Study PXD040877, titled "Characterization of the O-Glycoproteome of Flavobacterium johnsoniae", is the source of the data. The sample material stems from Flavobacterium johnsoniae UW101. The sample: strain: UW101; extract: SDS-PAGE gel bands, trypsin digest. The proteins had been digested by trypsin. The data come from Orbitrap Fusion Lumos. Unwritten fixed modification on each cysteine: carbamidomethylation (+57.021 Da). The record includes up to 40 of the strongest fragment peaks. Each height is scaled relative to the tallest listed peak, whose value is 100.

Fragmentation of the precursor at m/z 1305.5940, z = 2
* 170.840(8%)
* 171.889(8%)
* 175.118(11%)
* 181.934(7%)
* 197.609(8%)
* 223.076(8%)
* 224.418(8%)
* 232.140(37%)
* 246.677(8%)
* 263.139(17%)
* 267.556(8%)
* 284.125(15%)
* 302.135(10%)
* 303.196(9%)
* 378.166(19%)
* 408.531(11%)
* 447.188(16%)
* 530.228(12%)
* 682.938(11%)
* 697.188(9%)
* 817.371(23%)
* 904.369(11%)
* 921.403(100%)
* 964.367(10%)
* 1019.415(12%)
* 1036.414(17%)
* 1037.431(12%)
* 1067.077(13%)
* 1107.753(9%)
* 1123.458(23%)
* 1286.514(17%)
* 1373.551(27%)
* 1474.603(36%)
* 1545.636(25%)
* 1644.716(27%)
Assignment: YVDSVTSTIVATSYSN(+0.98)GTTNNSDGR
Assignment confidence: 98%
Modifications: deamidation on N16
Monoisotopic mass: 2609.1729 Da
Matched intensity: 67%
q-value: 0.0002
Protein: PKD domain containing protein (Fjoh_0604, A5FMD4)
Measured neutral mass: 2609.173 Da
Order taken from the database: Y1-V2, S4-I9, S15-N16, G17-D23
Fragment annotation:
  175.118 y1
  232.140 y2
  263.139 b2
  284.125 internal-VDS-H2O
  302.135 internal-VDS
  378.166 b3
  447.188 b4-H2O
  530.228 y5-H2O
  904.369 y9-NH3
  921.403 y9
  1123.458 y11
  1286.514 y12
  1373.551 y13
  1474.603 y14
  1545.636 y15
  1644.716 y16